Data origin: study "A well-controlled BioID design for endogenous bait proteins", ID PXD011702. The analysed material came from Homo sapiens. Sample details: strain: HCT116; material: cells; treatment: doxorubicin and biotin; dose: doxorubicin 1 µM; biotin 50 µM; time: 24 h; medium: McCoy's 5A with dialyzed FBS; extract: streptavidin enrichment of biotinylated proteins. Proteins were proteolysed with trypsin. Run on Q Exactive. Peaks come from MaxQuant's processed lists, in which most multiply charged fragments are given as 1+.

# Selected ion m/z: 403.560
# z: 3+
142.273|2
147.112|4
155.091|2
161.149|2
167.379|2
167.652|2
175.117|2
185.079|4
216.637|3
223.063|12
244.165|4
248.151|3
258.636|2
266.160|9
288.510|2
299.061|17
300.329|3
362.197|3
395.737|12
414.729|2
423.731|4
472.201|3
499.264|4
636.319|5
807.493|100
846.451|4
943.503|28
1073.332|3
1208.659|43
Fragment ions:
1208.659 → precursor
943.503 → y8
266.160 → b2
636.319 → y5
147.112 → y1
499.264 → y4
423.731 → y7^2+
846.451 → y7
362.197 → y3
248.151 → b2-H2O
414.729 → y7-H2O^2+
Putative IDs:
* HKPPLHHQSK - 99%
PTMs: none; Calculated mass: 1207.6574 Da; Intensity explained: 38%; Bond coverage: 6 of 9; Protein: Cleavage and polyadenylation specificity factor subunit 1 (CPSF1, Q10570); Protein's organism: Homo sapiens; Residues whose order the peaks leave open: H1-K2, P4-L5, Q8-S9